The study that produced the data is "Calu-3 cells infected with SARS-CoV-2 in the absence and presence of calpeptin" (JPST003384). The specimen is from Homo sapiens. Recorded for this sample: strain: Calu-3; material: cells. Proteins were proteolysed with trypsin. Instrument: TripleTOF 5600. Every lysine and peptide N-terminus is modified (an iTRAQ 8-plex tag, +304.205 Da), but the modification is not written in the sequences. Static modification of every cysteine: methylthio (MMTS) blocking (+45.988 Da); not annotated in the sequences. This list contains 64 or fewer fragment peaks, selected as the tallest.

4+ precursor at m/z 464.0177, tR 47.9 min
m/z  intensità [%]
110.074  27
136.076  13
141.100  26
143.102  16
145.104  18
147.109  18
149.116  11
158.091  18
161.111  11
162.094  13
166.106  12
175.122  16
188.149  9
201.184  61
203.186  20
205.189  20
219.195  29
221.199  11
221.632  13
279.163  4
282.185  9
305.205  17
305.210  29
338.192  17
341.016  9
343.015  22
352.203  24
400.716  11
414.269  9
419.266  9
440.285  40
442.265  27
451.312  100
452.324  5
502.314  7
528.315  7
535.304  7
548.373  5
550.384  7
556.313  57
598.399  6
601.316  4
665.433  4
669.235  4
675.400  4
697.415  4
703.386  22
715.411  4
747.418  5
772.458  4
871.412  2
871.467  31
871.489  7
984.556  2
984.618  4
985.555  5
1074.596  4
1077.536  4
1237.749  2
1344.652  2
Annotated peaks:
* 451.312 = y1 +K
* 550.384 = y2 +V
* 442.265 = b1 +H
* 556.313 = b2 +N
* 703.386 = b3 +F
* 400.716 = b4++ +P
* 871.467 = b5 +A
* 984.556 = b6 +L
* 414.269 = a1
* 528.315 = a2
* 675.400 = a3
* 305.210 = whole tag
Interpretation: HNFPALFGDVK
Posterior probability: 99%
Formula: C73[13C]14H133N21[15N]2O21
Precursor error: -2.1 ppm
Share of listed intensity explained: 34%
Bonds covered: 8 of 10
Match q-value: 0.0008
Protein: Uridine phosphorylase 1 (UPP1, Q16831)
Organism: Homo sapiens
Observed mass: 1852.042 Da
Residues whose order the peaks leave open: F7-D9